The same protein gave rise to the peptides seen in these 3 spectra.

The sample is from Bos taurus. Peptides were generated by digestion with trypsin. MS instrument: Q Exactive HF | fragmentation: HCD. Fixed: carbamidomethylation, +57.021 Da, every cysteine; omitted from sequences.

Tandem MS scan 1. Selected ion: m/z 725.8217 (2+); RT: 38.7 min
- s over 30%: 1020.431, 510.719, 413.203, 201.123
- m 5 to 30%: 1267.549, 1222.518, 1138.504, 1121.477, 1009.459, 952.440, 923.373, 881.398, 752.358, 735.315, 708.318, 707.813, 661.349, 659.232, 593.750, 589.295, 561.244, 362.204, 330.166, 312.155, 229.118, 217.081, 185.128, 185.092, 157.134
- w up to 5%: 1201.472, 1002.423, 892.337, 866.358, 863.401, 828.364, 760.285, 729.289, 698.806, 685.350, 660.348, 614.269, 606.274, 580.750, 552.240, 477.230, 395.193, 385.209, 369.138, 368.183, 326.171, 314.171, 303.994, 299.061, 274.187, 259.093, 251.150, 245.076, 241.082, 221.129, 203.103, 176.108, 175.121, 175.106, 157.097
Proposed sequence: DLTTPGMEEDTGGK
P(correct): 0.99
Fragment assignments:
int. TT-28 175.106
int. TT-18 185.092
a2 201.123
int. TT 203.103
int. DT 217.081
b2 229.118
int. EE-18 241.082
int. ED 245.076
int. EE 259.093
b3-18 312.155
b3 330.166
y4 362.204
b4-18 413.203
y5 477.230
y10(2+) 510.719
y11-18(2+) 552.240
y11(2+) 561.244
y6 606.274
int. PGMEED 659.232
y7 735.315
y8 866.358
y9 923.373
y10-18 1002.423
y10 1020.431
y11 1121.477
y12 1222.518
Probable co-eluting peptide: ALEEGAEYGEEVR, charge 2, m/z 726.34; its peaks: y1 175.121, b2 185.128, y2 274.187, b3 314.171, y5 589.295, y6 752.358, y7 881.398, y8 952.440, y9 1009.459, y10 1138.504, y11 1267.549

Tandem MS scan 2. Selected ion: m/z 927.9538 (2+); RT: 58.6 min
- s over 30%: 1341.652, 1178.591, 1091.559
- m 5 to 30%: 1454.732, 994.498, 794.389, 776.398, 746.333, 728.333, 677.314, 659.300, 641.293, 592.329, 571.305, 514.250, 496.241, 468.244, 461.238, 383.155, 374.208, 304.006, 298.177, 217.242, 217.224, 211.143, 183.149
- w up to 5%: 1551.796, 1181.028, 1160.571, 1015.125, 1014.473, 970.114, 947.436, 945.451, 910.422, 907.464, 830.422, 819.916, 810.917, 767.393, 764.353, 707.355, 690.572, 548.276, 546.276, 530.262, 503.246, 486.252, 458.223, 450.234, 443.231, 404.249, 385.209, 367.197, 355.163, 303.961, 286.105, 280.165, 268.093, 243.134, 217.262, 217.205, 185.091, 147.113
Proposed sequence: ESSPLYSPSLSDSTSAVK
P(correct): 0.99
Fragment assignments:
y1 147.113
int. PL-28 183.149
int. SP 185.091
int. PL 211.143
int. SPL-18 280.165
b3-18 286.105
int. SPL 298.177
int. PLY 374.208
b4-18 383.155
int. SSPL 385.209
y4 404.249
int. SPLY 461.238
b5-18 496.241
b5 514.250
y11(2+) 546.276
y6 592.329
b6-18 659.300
b6 677.314
y7 707.355
b7-18 746.333
b7 764.353
y15-18(2+) 767.393
y15(2+) 776.398
y8 794.389
y16-18(2+) 810.917
y16(2+) 819.916
y9 907.464
y10 994.498
y11 1091.559
y12-18 1160.571
y12 1178.591
y13 1341.652
y14 1454.732
y15 1551.796

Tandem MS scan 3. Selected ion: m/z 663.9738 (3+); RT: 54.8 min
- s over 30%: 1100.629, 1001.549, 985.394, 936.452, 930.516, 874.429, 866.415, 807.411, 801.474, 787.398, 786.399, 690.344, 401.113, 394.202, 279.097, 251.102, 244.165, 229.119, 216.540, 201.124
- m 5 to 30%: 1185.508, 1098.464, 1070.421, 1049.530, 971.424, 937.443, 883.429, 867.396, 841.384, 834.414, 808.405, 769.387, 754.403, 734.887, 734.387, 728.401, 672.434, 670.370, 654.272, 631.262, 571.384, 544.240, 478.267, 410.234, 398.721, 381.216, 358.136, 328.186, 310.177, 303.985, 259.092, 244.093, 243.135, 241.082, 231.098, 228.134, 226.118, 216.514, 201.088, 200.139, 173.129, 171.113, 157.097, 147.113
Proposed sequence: EECPRPM(ox)SISPPDFSPK
P(correct): 0.99
Fragment assignments:
y1 147.113
y3-18(2+) 157.097
a2 231.098
b2-18 241.082
y2 244.165
b2 259.092
y7(2+) 394.202
b3-18 401.113
y4 478.267
int. PPDFS 544.240
b5-18 654.272
y6 690.344
y14-64(2+) 754.403
y7-18 769.387
y14(2+) 786.399
y7 787.398
y15-64(2+) 834.414
y15(2+) 866.415
y8 874.429
b8-18 985.394
b9-18 1098.464
b10-18 1185.508

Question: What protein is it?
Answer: Microtubule associated protein 1B (MAP1B, A0A3Q1MTY6).